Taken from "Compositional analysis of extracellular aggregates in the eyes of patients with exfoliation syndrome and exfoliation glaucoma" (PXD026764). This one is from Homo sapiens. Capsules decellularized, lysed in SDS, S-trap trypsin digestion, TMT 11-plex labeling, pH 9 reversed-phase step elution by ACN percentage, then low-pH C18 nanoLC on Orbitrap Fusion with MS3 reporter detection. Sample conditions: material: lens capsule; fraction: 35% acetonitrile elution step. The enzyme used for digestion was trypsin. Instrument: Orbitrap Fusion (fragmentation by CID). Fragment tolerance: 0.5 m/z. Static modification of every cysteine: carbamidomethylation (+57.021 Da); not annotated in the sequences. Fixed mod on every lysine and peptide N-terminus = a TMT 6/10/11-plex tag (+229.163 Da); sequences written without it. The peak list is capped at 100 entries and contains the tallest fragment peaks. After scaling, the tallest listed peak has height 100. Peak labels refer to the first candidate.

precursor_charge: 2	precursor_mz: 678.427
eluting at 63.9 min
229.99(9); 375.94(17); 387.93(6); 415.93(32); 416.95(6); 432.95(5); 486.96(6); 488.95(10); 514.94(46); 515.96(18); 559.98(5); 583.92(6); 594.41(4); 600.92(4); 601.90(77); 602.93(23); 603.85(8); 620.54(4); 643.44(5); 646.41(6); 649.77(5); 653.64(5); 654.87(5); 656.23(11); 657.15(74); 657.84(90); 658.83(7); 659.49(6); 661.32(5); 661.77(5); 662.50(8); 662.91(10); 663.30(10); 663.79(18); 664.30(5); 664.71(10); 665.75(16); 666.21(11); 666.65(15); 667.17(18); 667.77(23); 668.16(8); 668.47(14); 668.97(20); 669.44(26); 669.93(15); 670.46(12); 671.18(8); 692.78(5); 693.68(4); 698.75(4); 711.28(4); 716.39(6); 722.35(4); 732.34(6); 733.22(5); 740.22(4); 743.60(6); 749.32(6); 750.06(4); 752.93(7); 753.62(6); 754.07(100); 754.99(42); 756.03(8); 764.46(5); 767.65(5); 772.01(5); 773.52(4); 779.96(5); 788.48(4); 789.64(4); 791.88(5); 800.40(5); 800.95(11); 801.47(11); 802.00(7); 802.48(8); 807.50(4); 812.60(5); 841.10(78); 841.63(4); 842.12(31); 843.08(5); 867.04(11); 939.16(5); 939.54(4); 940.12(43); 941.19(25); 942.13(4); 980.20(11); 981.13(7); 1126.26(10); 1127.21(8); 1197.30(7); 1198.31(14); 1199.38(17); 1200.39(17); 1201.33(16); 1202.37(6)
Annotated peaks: y5 = 754.07, y6 = 841.10, b3 = 601.90, y4 = 657.15, b2 = 514.94, y7 = 940.12, y5 13C = 754.99, b1 = 415.93, parent-18^2 = 669.44, y7 13C = 941.19, b3 13C = 602.93, b2 13C = 515.96, y1 = 375.94, b7 = 980.20, b6 = 867.04, y2 = 488.95, b7 13C = 981.13, b1 13C = 416.95, a1 = 387.93, b3-18 = 583.92, a2 = 486.96, y3 = 559.98
Suggested sequence: WVSPPALK
How sure: 0.95
Modifications: only the fixed ones
Formula: C60[13C]8H108N12[15N]2O14
Monoisotopic mass: 1354.8379 Da
Observed mass: 1354.839 Da